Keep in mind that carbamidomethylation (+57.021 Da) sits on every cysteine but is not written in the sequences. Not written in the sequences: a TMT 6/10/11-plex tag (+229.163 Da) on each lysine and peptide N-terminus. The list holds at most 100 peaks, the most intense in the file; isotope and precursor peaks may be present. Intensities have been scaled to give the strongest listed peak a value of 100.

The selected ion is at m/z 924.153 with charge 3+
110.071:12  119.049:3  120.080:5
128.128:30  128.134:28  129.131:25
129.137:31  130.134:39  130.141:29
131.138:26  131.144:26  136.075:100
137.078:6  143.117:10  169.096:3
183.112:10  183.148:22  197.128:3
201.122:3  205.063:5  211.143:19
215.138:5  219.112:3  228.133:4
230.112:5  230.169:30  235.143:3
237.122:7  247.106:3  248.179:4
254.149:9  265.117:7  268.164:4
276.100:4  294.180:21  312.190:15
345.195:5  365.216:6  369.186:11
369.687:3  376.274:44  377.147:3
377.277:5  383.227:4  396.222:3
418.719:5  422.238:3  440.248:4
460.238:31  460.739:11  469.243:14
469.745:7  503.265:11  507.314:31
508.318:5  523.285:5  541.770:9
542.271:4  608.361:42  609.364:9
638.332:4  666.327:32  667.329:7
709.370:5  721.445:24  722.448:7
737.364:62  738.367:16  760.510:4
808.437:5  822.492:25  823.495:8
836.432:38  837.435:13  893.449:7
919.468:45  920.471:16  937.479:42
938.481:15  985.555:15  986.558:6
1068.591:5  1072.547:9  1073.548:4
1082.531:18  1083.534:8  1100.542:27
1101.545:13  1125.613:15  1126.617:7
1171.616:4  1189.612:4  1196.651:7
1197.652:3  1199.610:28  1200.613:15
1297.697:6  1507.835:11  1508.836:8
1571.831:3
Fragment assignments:
376.274,y1 +K
507.314,y2 +M
608.361,y3 +T
721.445,y4 +L
822.492,y5 +T
985.555,y6 +Y
1189.612,y8 +GM(+15.99)
1571.831,y12
345.195,b1 +D
503.265,b3 +GT
666.327,b4 +Y
737.364,b5 +A
836.432,b6 +V
937.479,b7 +T
1100.542,b8 +Y
1199.610,b9 +V
1068.591,y7-64
1125.613,y8-64
1196.651,y9-64
1297.697,y10-64
1507.835,y12-64
919.468,b7-18
1082.531,b8-18
638.332,a4
709.370,a5
808.437,a6
1072.547,a8
1171.616,a9
183.112,internal-VT-18
183.148,internal-PL-28
197.128,internal-VP
201.122,internal-VT
205.063,internal-GM(+15.99)
211.143,internal-PL
215.138,internal-LT
230.112,internal-TAG
237.122,internal-TY-28
247.106,internal-TY-18
265.117,internal-TY
276.100,internal-AGM(+15.99)
294.180,internal-PLT-18
312.190,internal-PLT
377.147,internal-TAGM(+15.99)
383.227,internal-PLTA
440.248,internal-PLTAG
136.075,Y immonium
230.169,whole tag
128.128,reporter
128.134,reporter
129.131,reporter
129.137,reporter
130.134,reporter
130.141,reporter
131.138,reporter
131.144,reporter
137.078,Y immonium M+1
377.277,y1 M+1
508.318,y2 M+1
609.364,y3 M+1
667.329,b4 M+1
722.448,y4 M+1
738.367,b5 M+1
823.495,y5 M+1
837.435,b6 M+1
920.471,b7-18 M+1
938.481,b7 M+1
986.558,y6 M+1
1073.548,a8 M+1
1083.534,b8-18 M+1
1101.545,b8 M+1
1126.617,y8-64 M+1
1197.652,y9-64 M+1
1200.613,b9 M+1
1508.836,y12-64 M+1
Candidates:
1) DGTYAVTYVPLTAGM(+15.99)YTLTMK (99%)
Mods: oxidation on M15
Theoretical neutral mass: 2769.4375 Da
Share of listed intensity explained: 87%
Cleavages seen: 15 of 20
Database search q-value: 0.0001
Source protein: Filamin-B (FLNB, O75369)
Location: 1187-1207
Neutral mass: 2769.437 Da
Residues whose order the peaks leave open: G2-T3, P10-A13, G14-M15

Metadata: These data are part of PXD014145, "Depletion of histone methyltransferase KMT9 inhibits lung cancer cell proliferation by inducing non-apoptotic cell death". The sample was obtained from Homo sapiens. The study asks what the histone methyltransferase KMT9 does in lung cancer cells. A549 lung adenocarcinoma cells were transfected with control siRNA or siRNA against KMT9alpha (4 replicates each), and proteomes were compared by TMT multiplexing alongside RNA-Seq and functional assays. Recorded for this sample: strain: A549; material: cells; time: 3 days after transfection; medium: DMEM with 10% fetal calf serum; mixed conditions: siControl and siKMT9alpha knock-down, 4 replicates each. Digestion was done with trypsin. Fragmentation: HCD; instrument: Q Exactive.